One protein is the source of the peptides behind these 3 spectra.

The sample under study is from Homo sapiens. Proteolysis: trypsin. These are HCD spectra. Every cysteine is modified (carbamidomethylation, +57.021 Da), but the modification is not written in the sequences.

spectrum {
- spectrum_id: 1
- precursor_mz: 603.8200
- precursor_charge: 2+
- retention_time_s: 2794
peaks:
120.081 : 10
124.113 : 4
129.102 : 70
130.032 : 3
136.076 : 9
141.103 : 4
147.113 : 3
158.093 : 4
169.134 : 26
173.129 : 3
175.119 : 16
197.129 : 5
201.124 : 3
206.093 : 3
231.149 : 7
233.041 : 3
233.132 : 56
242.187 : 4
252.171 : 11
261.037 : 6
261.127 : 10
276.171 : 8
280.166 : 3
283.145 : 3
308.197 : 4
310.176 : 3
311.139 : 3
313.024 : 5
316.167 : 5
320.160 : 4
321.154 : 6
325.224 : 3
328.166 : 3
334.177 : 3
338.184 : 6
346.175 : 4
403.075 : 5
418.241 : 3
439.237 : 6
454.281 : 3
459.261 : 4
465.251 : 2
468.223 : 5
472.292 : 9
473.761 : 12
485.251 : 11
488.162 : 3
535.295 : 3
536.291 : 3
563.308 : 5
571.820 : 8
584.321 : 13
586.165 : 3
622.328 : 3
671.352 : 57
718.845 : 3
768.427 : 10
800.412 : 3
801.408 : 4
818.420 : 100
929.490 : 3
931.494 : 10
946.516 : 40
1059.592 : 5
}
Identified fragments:
175.12 y1
338.18 y2
485.25 y3
584.32 y4
671.35 y5
818.42 y6
946.52 y7
473.76 y7++
1059.59 y8
261.13 b2
536.29 b4
158.09 y1-NH3
321.15 y2-NH3
468.22 y3-NH3
800.41 y6-H2O
929.49 y7-NH3
465.25 y7-NH3++
197.13 b2-CH4SO
325.22 b3-CH4SO
472.29 b4-CH4SO
233.13 a2
571.82 precursor-CH4SO++
242.19 int(LK)
276.17 int(KF)
283.15 int(FY-CO)
311.14 int(FY)
316.17 int(FSV-H2O)
334.18 int(FSV)
120.08 imm F
136.08 imm Y
Possible sequences:
* M(ox)LKFSVFYR 99%

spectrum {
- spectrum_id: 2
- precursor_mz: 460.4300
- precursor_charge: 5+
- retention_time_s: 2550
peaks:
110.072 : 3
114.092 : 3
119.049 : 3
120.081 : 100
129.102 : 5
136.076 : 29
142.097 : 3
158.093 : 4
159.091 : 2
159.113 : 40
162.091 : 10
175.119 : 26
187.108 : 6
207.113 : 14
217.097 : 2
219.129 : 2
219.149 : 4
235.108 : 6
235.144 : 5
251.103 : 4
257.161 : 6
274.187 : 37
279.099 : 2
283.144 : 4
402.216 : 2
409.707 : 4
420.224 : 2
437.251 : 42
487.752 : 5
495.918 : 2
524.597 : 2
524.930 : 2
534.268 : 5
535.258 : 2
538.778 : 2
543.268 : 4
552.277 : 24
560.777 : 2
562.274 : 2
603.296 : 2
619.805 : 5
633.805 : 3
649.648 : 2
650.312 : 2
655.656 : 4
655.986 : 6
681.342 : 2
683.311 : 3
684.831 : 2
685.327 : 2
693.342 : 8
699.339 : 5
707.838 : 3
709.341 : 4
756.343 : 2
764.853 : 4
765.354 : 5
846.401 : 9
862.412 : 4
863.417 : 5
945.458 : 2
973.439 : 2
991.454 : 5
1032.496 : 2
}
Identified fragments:
175.12 y1
274.19 y2
437.25 y3
219.13 y3++
552.28 y4
699.34 y5
862.41 y6
991.45 y7
655.66 y14+++
235.11 b2
158.09 y1-NH3
257.16 y2-NH3
420.22 y3-NH3
534.27 y4-H2O
535.26 y4-NH3
681.34 y5-H2O
973.44 y7-H2O
619.81 y9-H2O++
217.10 b2-H2O
207.11 a2
159.11 int(SV-CO)
187.11 int(SV)
251.10 int(DY-CO)
279.10 int(DY)
562.27 int(YRNQ)
110.07 imm H
120.08 imm F
136.08 imm Y
655.99 y14+++ isotope
863.42 y6 isotope
Possible sequences:
* FSVFYRNQHKEYFDYVR 99%

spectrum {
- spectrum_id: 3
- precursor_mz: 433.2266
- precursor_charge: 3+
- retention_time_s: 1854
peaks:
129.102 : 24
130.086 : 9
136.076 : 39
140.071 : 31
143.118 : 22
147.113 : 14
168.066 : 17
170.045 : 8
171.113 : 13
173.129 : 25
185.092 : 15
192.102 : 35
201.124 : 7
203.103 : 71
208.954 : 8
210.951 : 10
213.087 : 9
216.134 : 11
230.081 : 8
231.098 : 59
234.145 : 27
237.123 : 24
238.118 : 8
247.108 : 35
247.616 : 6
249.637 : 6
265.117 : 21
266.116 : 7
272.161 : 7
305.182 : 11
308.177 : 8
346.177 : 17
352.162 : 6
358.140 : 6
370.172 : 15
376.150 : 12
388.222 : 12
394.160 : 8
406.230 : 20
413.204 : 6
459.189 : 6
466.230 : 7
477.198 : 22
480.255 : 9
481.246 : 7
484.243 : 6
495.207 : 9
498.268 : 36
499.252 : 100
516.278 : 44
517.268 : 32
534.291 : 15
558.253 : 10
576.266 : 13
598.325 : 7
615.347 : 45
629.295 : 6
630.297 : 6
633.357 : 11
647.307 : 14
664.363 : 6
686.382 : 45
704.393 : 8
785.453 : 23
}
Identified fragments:
147.11 y1
234.15 y2
305.18 y3
406.23 y4
534.29 y5
633.36 y6
704.39 y7
231.10 b2
394.16 b3
495.21 b4
129.10 y1-H2O
130.09 y1-NH3
216.13 y2-H2O
388.22 y4-H2O
516.28 y5-H2O
615.35 y6-H2O
308.18 y6-H2O++
686.38 y7-H2O
785.45 y8-H2O
213.09 b2-H2O
376.15 b3-H2O
477.20 b4-H2O
576.27 b5-H2O
647.31 b6-H2O
203.10 a2
143.12 int(VA-CO)
171.11 int(VA)
173.13 int(TV-CO)
201.12 int(TV)
237.12 int(YT-CO)
247.11 int(YT-H2O)
265.12 int(YT)
272.16 int(TVA)
136.08 imm Y
Possible sequences:
* TEYTVAVQTASK 99%

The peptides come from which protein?
Phytanoyl-CoA hydroxylase-interacting protein-like (PHYHIPL, Q96FC7).

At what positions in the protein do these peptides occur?
TEYTVAVQTASK (128-139), MLKFSVFYR (180-188), FSVFYRNQHKEYFDYVR (183-199).

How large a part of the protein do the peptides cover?
The peptides cover 32 of the 376 residues, i.e. 9%.